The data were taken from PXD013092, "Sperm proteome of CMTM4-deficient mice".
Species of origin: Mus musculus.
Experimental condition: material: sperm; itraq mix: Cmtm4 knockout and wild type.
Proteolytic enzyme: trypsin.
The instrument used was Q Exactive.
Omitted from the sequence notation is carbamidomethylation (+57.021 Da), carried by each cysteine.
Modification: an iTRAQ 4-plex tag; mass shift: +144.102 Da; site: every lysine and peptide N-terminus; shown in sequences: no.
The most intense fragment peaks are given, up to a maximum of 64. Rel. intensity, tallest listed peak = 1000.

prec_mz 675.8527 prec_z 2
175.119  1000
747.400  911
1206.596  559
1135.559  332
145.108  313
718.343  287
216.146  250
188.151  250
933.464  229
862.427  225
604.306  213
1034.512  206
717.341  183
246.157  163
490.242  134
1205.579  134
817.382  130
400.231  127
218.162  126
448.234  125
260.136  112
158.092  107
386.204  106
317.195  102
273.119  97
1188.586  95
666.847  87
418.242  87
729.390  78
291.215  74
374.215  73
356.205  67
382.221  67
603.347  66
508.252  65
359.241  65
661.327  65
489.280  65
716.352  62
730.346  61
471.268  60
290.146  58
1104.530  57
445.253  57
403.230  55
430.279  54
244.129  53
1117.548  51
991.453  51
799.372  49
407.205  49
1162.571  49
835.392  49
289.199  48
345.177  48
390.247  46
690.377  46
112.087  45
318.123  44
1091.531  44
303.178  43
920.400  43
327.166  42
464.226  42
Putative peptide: ATTADGSSILDR
ID confidence: 99%
Modifications: only the fixed ones; Calculated monoisotopic mass: 1349.6909 Da; Explained intensity: 65%; Bonds covered: 11 of 11; Neutral mass: 1349.691 Da; Order not shown by the fragments: none
Peak identities:
175.119 y1+
290.146 y2+
403.230 y3+
603.347 y5+
690.377 y6+
747.400 y7+
862.427 y8+
933.464 y9+
1034.512 y10+
1135.559 y11+
216.146 b1+
317.195 b2+
418.242 b3+
489.280 b4+
604.306 b5+
661.327 b6+
835.392 b8+
158.092 y1-NH3+
273.119 y2-NH3+
386.204 y3-NH3+
729.390 y7-H2O+
1117.548 y11-H2O+
400.231 b3-H2O+
471.268 b4-H2O+
730.346 b7-H2O+
817.382 b8-H2O+
188.151 a1+
289.199 a2+
390.247 a3+
666.847 prec-H2O++
345.177 int(GSSI)
112.087 R-NH3 immonium
145.108 tag ion